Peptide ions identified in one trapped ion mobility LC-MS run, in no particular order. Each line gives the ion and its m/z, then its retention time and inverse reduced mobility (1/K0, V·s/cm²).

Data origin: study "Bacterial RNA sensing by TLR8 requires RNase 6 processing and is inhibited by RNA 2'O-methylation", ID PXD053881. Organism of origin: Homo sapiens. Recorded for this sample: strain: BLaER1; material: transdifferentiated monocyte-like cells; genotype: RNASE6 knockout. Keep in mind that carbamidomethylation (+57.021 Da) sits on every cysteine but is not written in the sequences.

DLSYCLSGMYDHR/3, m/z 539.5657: 57.1 min, 1/K0 0.801
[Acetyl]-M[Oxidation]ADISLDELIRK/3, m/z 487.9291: 42.5 min, 1/K0 0.777
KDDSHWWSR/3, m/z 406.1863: 17.7 min, 1/K0 0.734
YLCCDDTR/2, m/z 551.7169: 10.1 min, 1/K0 0.859
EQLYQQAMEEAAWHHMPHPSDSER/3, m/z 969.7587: 63.1 min, 1/K0 1.039
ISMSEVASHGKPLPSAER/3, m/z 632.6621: 32.3 min, 1/K0 0.898
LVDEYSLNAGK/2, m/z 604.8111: 33.5 min, 1/K0 0.888
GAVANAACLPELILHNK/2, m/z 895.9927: 75.7 min, 1/K0 1.198
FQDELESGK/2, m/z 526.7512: 18.3 min, 1/K0 0.856
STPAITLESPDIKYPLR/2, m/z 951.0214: 68.0 min, 1/K0 1.161
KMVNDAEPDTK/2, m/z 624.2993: 6.9 min, 1/K0 0.910
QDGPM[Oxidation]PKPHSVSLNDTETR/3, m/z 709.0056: 16.6 min, 1/K0 0.877
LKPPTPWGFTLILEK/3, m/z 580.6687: 83.8 min, 1/K0 0.792
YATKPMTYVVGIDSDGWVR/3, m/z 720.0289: 70.6 min, 1/K0 0.886
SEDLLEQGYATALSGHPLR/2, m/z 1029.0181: 72.2 min, 1/K0 1.305
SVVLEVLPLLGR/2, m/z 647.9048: 87.4 min, 1/K0 0.929
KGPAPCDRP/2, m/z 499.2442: 4.4 min, 1/K0 0.830
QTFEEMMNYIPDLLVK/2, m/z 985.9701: 92.6 min, 1/K0 1.152
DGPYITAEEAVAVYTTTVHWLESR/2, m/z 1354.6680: 95.2 min, 1/K0 1.536
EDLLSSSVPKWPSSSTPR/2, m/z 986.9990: 70.3 min, 1/K0 1.185
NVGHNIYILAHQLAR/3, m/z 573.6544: 59.0 min, 1/K0 0.857
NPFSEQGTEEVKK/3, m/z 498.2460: 15.9 min, 1/K0 0.783
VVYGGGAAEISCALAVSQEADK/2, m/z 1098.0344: 72.2 min, 1/K0 1.206
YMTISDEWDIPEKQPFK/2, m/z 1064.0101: 71.6 min, 1/K0 1.207
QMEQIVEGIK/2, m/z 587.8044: 43.5 min, 1/K0 0.903
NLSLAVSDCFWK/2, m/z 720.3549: 77.0 min, 1/K0 0.977
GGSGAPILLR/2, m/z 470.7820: 34.5 min, 1/K0 0.809
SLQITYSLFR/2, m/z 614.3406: 74.2 min, 1/K0 0.915
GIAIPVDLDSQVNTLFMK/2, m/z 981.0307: 88.3 min, 1/K0 1.160
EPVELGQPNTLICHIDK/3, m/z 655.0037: 62.0 min, 1/K0 0.818
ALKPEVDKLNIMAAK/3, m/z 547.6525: 45.0 min, 1/K0 0.894
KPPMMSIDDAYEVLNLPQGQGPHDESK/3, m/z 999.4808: 75.1 min, 1/K0 1.032
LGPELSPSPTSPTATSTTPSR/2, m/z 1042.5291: 44.5 min, 1/K0 1.163
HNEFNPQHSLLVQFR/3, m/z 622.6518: 54.4 min, 1/K0 0.844
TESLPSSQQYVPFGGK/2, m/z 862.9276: 55.9 min, 1/K0 1.067
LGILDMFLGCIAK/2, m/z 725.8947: 95.2 min, 1/K0 0.991
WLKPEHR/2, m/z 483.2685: 6.8 min, 1/K0 0.825
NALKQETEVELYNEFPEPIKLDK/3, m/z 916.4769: 72.6 min, 1/K0 1.104
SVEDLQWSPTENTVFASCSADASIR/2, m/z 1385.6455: 78.4 min, 1/K0 1.301
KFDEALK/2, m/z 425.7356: 10.0 min, 1/K0 0.801
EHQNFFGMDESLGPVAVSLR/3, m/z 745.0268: 79.9 min, 1/K0 0.895
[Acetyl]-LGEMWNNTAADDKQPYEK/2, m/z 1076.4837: 55.1 min, 1/K0 1.183
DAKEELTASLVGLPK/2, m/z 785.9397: 68.0 min, 1/K0 1.052
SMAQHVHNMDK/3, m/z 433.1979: 6.0 min, 1/K0 0.713
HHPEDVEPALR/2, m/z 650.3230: 11.7 min, 1/K0 0.947
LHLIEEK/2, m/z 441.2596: 15.6 min, 1/K0 0.824
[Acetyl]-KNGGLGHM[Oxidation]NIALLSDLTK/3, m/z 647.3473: 75.3 min, 1/K0 0.846
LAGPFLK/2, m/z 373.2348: 36.3 min, 1/K0 0.739
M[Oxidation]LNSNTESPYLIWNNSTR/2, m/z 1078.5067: 67.5 min, 1/K0 1.179
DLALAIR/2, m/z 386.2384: 47.6 min, 1/K0 0.737
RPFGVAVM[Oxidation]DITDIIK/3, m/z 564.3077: 77.4 min, 1/K0 0.786
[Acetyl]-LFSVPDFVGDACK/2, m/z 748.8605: 89.2 min, 1/K0 0.977